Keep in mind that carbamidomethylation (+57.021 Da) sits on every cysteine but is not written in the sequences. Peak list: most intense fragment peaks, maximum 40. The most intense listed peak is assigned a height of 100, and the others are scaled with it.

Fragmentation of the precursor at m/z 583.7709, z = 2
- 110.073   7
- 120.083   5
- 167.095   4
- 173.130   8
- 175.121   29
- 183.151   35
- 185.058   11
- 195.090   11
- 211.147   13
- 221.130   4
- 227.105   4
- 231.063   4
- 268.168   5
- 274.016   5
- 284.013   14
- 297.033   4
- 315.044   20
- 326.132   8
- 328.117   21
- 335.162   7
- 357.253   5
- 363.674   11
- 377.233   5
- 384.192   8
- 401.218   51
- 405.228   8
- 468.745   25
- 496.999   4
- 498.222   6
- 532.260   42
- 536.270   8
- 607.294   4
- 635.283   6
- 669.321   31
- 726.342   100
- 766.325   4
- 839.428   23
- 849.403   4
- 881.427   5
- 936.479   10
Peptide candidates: {"DDPLGHMPER": "almost certain"}
Molecular formula: C48H75N15O17S
Precursor error: +7.4 ppm
Matched intensity: 84%
Source protein: Myeloid differentiation primary response protein MyD88 (MYD88, Q99836)
Position in protein: 151-160
Species: Homo sapiens
Fragment matches: y1 +R = 175.121, y3 +PE = 401.218, y4 +M = 532.260, y5 +H = 669.321, y5(2+) = 335.162, y6 +G = 726.342, y6(2+) = 363.674, y7 +L = 839.428, y8 +P = 936.479, y8(2+) = 468.745, b2 +DD = 231.063, b3 +P = 328.117, b5 +LG = 498.222, b6 +H = 635.283, b7 +M = 766.325, y3-17 = 384.192, a6 = 607.294, internal GH-28 = 167.095, internal PL-28 = 183.151, internal GH = 195.090, internal PL = 211.147, internal PE = 227.105, internal PLG = 268.168, internal GHM = 326.132, internal PLGH = 405.228, internal PLGHM = 536.270, immonium H = 110.073

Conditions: The material is from Homo sapiens. Peptides were fragmented with HCD.